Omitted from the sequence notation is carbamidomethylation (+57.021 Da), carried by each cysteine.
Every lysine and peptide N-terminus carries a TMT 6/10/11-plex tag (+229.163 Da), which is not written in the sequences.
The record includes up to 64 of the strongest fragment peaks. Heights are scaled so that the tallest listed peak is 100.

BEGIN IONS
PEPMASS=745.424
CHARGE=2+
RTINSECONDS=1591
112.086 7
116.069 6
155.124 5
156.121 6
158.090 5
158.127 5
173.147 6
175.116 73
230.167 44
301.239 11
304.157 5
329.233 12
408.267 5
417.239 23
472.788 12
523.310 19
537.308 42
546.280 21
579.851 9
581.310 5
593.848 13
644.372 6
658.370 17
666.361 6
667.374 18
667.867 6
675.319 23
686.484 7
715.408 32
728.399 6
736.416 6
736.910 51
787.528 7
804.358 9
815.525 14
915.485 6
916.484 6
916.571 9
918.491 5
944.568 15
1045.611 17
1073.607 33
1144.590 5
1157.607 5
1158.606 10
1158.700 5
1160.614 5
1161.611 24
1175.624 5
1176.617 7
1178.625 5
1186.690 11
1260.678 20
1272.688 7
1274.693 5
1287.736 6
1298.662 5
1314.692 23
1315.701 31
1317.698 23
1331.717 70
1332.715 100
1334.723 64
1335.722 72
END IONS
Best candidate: VKEEEIER
Confidence: secure, 99%
Elemental formula: C59[13C]8H114N14[15N]2O21; Explained intensity: 46%; Protein match: Homer protein homolog 1 (Homer1, Q9Z2Y3); Observed mass: 1488.833 Da; Residues the ladder does not order: none
Peak annotations: imm(R-NH3) (112.086), y1-NH3 (158.090), y1 (175.116), cleaved tag (230.167), a1 (301.239), y2 (304.157), b1 (329.233), y3 (417.239), b4++ (472.788), b5++ (537.308), y4 (546.280), y7++ (581.310), b6++ (593.848), b7++ (658.370), y5 (675.319), b2 (686.484), prec-H2O++ (736.416), prec-NH3++ (736.910), a3 (787.528), y6 (804.358), b3 (815.525), a4 (916.571), b4 (944.568), a5 (1045.611), b5 (1073.607), y7-NH3 (1144.590), a6 (1158.700), y7 (1161.611), b6 (1186.690)

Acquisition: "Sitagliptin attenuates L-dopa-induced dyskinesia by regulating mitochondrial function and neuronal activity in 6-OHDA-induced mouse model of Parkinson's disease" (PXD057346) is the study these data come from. Sample origin: Mus musculus. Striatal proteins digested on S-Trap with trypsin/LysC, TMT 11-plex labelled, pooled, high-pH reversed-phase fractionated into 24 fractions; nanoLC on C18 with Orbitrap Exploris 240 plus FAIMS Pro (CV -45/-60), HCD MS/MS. Conditions of this sample: run type: fraction series; material: striatum; mixed conditions: vehicle + L-dopa and sitagliptin + L-dopa; fraction: fraction 01. Proteolysis: trypsin. MS instrument: Orbitrap Exploris 240 | fragmentation: HCD.